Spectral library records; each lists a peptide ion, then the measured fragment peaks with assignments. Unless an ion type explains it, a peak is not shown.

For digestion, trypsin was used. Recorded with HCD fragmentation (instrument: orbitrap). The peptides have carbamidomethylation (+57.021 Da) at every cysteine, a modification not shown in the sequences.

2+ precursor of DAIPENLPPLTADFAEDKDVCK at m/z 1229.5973
[227.104, 8] <internal-PE>
[300.157, 6] <b3>
[307.144, 10] <y2>
[341.145, 51] <internal-PEN>
[406.211, 7] <y3>
[454.229, 40] <internal-IPEN>
[595.304, 6] <internal-PPLTAD>
[623.268, 11] <b6-NH3>
[640.293, 17] <b6>
[649.331, 8] <y5>
[736.353, 6] <b7-NH3>
[753.376, 29] <b7>
[764.351, 5] <y6>
[850.419, 5] <b8>
[853.405, 58] <y15^2>
[893.406, 6] <y7>
[964.438, 4] <y8>
[1071.520, 7] <y19-NH3^2>
[1080.019, 38] <y19^2>
[1080.519, 56] <y19^2 iso1>
[1111.501, 19] <y9>
[1297.552, 7] <y11>
[1398.604, 8] <y12>
[1608.734, 13] <y14>
[1609.749, 15] <y14 iso1>
[1687.794, 7] <y15-H2O>
[1705.814, 100] <y15>
Estimated probability: 0.99

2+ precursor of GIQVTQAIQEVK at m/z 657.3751
[129.102, 44] <y1-H2O>
[130.086, 45] <y1-NH3>
[143.118, 62] <a2>
[147.113, 71] <y1>
[171.113, 34] <b2>
[201.123, 21] <internal-VT>
[246.181, 17] <y2>
[299.172, 84] <b3>
[375.222, 16] <y3>
[503.284, 26] <y4>
[563.317, 28] <y10-H2O^2>
[616.370, 16] <y5>
[687.409, 29] <y6>
[798.435, 15] <y7-NH3>
[815.466, 16] <y7>
[916.509, 100] <y8>
Estimated probability: 0.99

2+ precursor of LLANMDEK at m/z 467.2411
[129.102, 34] <y1-H2O>
[147.113, 8] <y1>
[199.180, 78] <a2>
[227.176, 19] <b2>
[258.145, 13] <y2-H2O>
[276.155, 23] <y2>
[391.179, 9] <y3>
[432.156, 6] <internal-ANMD>
[458.728, 6] <precursor-NH3^2>
[522.220, 15] <y4>
[636.263, 14] <y5>
[707.303, 100] <y6>
[820.381, 33] <y7>
Estimated probability: 0.99